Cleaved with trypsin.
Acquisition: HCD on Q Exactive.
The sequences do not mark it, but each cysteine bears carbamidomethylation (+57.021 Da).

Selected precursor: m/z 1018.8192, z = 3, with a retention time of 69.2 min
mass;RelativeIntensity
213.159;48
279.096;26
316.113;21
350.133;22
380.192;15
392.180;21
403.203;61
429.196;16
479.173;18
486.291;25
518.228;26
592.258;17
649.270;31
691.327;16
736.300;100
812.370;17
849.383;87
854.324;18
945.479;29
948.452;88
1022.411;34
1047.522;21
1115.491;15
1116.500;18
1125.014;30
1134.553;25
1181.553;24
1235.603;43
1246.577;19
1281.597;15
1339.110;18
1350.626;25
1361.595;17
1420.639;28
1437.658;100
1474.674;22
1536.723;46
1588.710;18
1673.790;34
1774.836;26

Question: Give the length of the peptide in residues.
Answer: Residue count: 27.

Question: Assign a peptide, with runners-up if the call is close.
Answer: TLYDAELSQMQSHISDTSVVLSMDNNR
How sure: 90%
Other candidates: n/a

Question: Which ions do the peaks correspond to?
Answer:
mz,ion
213.159,int VL
279.096,int YD
316.113,int DAE
350.133,int YDA
392.180,int LYD
403.203,y3
429.196,int DAEL
479.173,int YDAE
518.228,y4
649.270,y5
736.300,y6
849.383,y7
948.452,y8
1047.522,y9
1116.500,y20-NH3++
1125.014,y20++
1134.553,y10
1181.553,y21++
1235.603,y11
1281.597,y23++
1339.110,y24++
1350.626,y12
1420.639,y25++
1437.658,y13
1774.836,y16

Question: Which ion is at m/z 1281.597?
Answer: m/z 1281.597: y23++, the last 23 residues (AELSQMQSHISDTSVVLSMDNNR), charge 2+.

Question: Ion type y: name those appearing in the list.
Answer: y3, y4, y5, y6, y7, y8, y9, y10, y11, y12, y13, y16, y20, y21, y23, y24 and y25.